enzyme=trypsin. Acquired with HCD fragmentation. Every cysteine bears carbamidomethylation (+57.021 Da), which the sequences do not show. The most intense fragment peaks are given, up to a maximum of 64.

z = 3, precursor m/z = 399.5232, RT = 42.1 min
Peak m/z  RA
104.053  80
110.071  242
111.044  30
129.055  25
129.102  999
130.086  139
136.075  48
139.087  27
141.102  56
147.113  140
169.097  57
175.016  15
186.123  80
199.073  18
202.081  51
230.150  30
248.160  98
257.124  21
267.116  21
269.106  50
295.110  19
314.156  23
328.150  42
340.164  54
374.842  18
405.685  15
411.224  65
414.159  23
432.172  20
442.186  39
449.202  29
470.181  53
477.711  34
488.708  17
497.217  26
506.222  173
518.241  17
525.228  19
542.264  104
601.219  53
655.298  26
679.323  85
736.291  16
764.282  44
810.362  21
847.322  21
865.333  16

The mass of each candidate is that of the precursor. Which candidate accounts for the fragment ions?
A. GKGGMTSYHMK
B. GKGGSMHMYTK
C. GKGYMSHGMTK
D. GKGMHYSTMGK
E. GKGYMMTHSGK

B - GKGGSMHMYTK.

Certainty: 99%
Assigned peaks: [(147.11, "y1"), (248.16, "y2"), (411.22, "y3"), (542.26, "y4"), (679.32, "y5"), (340.16, "y5 2+"), (810.36, "y6"), (405.69, "y6 2+"), (449.20, "y7 2+"), (477.71, "y8 2+"), (506.22, "y9 2+"), (186.12, "b2"), (518.24, "b6"), (655.30, "b7"), (328.15, "b7 2+"), (129.10, "y1-H2O"), (130.09, "y1-NH3"), (230.15, "y2-H2O"), (497.22, "y9-H2O 2+"), (169.10, "b2-NH3"), (202.08, "internal-GGS"), (267.12, "internal-MY-CO"), (269.11, "internal-MH"), (295.11, "internal-MY"), (432.17, "internal-HMY"), (104.05, "immonium M"), (110.07, "immonium H"), (136.08, "immonium Y")]